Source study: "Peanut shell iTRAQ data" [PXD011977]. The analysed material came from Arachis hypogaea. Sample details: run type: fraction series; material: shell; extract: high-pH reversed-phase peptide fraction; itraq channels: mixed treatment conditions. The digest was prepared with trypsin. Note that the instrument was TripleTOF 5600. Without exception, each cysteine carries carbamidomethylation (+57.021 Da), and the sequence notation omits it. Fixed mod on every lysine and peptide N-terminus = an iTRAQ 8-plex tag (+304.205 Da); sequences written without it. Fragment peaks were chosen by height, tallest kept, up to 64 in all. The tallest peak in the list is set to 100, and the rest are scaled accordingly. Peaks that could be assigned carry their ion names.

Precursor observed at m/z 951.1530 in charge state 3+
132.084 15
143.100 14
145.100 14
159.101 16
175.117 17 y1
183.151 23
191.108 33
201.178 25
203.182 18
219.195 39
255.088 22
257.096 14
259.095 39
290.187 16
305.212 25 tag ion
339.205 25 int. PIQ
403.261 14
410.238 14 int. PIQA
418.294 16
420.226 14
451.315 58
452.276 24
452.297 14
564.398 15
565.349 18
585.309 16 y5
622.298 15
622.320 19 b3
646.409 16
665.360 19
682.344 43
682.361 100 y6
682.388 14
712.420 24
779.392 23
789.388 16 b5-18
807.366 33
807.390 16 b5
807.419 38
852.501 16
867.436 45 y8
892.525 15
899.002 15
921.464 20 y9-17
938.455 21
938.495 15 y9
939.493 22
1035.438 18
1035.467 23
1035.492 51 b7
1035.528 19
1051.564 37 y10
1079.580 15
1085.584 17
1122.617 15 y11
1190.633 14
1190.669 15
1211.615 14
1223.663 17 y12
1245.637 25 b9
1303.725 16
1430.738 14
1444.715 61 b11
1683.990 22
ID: DAMGQPMPIQALATALANAPPGQQR, probability 99%
PTMs: only the fixed ones; Monoisotopic mass: 2850.4787 Da; Matched intensity: 36%; Cleavages seen: 13 of 24; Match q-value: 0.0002; Observed mass: 2850.437 Da